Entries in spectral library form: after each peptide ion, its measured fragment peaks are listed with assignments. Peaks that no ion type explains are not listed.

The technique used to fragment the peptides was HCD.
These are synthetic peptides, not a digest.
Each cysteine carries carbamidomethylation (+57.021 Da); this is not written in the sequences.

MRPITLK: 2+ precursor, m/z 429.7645
129.102 49 y1-H2O
130.086 29 y1-NH3
147.113 78 y1
183.149 1 PI-CO internal
211.144 1 PI internal
242.186 4 y2-H2O
260.197 21 y2
271.122 18 b2-NH3
288.149 17 b2
291.165 5 b5-H2O++
300.170 8 b5++
312.191 1 PIT internal
347.706 4 b6-H2O++
356.713 2 b6++
361.245 8 y3
364.243 2 y6++
420.760 29 precursor-H2O++
421.256 29 precursor-NH3++
425.275 2 PITL internal
470.292 3 a4
498.285 15 b4
553.370 2 y5-H2O
571.338 3 a5
571.381 24 y5
581.322 22 b5-H2O
599.333 65 b5
684.422 36 a6
694.406 6 b6-H2O
710.453 1 y6-NH3
712.417 100 b6
727.480 1 y6
Conf.: 95%

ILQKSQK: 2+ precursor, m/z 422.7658
101.071 5 immonium Q
129.102 50 y1-H2O
130.086 9 y1-NH3
147.113 20 y1
199.180 79 a2
227.175 41 b2
257.160 4 y2-H2O
258.144 3 y2-NH3
300.676 4 y5-H2O++
301.168 8 y5-NH3++
309.682 11 y5++
355.233 7 b3
357.711 3 y6-NH3++
362.203 17 y3
366.224 64 y6++
413.760 3 precursor-H2O++
414.253 10 precursor-NH3++
472.250 4 QKSQ internal
472.289 3 y4-H2O
490.298 22 y4
600.342 19 y5-H2O
601.330 31 y5-NH3
618.356 100 y5
698.418 4 b6
714.417 5 y6-NH3
731.440 49 y6
Conf.: 98%